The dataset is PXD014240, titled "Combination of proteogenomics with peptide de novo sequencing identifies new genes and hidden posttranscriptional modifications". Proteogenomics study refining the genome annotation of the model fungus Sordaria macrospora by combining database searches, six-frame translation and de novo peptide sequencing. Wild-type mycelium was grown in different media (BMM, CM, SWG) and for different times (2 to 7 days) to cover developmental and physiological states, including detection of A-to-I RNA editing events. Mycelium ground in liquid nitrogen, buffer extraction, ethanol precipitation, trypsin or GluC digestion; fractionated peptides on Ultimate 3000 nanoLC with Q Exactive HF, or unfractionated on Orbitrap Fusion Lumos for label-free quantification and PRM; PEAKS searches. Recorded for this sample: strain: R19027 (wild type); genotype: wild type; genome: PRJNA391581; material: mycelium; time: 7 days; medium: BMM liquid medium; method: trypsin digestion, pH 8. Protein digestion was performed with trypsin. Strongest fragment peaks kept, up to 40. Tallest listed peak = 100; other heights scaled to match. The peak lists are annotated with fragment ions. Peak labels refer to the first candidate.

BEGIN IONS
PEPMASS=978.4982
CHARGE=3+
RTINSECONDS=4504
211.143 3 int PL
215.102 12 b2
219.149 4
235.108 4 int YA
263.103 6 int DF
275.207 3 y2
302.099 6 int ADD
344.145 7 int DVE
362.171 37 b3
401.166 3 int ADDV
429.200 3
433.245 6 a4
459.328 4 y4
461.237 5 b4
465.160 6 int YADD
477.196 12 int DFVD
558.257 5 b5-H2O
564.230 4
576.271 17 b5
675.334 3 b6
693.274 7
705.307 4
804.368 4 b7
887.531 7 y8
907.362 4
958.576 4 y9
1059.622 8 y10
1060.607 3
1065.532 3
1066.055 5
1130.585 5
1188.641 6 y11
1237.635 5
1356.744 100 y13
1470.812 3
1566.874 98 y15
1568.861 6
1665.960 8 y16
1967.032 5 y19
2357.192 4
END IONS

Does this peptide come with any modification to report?
No modifications to list.

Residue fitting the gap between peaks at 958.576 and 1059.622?
That is a gap of 101.046, so it matches threonine (T) (residue mass 101.048).

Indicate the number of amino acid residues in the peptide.
Residues: 27.

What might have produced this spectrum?
* VDFVDVEYADDVPLPAETASQNVALKK (0.99)

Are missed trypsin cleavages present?
n = 1; after K26.